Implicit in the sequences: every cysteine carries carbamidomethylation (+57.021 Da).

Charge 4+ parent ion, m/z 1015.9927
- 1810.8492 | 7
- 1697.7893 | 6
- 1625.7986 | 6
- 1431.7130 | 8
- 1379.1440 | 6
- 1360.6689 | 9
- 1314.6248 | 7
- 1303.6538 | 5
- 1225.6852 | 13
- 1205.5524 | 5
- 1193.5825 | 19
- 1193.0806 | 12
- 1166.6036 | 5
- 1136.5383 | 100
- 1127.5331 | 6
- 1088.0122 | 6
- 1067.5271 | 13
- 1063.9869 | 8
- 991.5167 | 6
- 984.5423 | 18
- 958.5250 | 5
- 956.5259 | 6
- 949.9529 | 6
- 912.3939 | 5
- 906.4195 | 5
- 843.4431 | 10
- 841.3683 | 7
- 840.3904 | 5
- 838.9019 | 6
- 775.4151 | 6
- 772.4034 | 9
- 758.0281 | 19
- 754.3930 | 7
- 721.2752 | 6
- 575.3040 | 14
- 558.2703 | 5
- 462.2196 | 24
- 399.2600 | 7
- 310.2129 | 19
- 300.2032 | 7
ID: LTLACGGVALNSFENEIPFECLGHAGHVYETVIGEEK 99%
Precursor mass error: +1.7 ppm
Backbone bonds with an ion: 19 of 36
Measured neutral mass: 4059.942 Da
Stretches of unproven order: L1-A4, C5-V8, N11-F13, N15-E16, F19-E20, C21-L22, G23-H24, Y29-E30, T31-V32, G34-K37
Fragment annotation:
- 1810.8492 | 7 [unassigned]
- 1697.7893 | 6 [unassigned]
- 1625.7986 | 6 [y15]
- 1431.7130 | 8 [y13]
- 1379.1440 | 6 [y24^2]
- 1360.6689 | 9 [y12]
- 1314.6248 | 7 [y23^2]
- 1303.6538 | 5 [y11]
- 1225.6852 | 13 [unassigned]
- 1205.5524 | 5 [unassigned]
- 1193.5825 | 19 [y21^2 iso1]
- 1193.0806 | 12 [y21^2]
- 1166.6036 | 5 [y10]
- 1136.5383 | 100 [y20^2]
- 1127.5331 | 6 [y20-H2O^2]
- 1088.0122 | 6 [y19^2]
- 1067.5271 | 13 [y9]
- 1063.9869 | 8 [unassigned]
- 991.5167 | 6 [unassigned]
- 984.5423 | 18 [unassigned]
- 958.5250 | 5 [unassigned]
- 956.5259 | 6 [b10]
- 949.9529 | 6 [y17^2]
- 912.3939 | 5 [unassigned]
- 906.4195 | 5 [unassigned]
- 843.4431 | 10 [b9]
- 841.3683 | 7 [unassigned]
- 840.3904 | 5 [unassigned]
- 838.9019 | 6 [unassigned]
- 775.4151 | 6 [y7]
- 772.4034 | 9 [b8]
- 758.0281 | 19 [y20^3]
- 754.3930 | 7 [b8-H2O]
- 721.2752 | 6 [unassigned]
- 575.3040 | 14 [y5]
- 558.2703 | 5 [unassigned]
- 462.2196 | 24 [y4]
- 399.2600 | 7 [b4]
- 310.2129 | 19 [b3-H2O]
- 300.2032 | 7 [unassigned]

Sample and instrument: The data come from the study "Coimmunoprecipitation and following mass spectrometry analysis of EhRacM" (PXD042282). The sample comes from Entamoeba histolytica HM-1:IMSS. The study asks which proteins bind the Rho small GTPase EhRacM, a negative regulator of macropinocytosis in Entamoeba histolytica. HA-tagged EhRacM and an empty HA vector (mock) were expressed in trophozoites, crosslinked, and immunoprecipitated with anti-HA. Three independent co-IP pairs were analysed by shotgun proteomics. Experimental condition: strain: HM-1:IMSS; material: trophozoites; genotype: empty vector (pEhEx-HA mock); treatment: DSP crosslinking; medium: BIS medium; extract: anti-HA co-immunoprecipitation eluate. Proteolysis was carried out with trypsin. The instrument used was Orbitrap Fusion Lumos.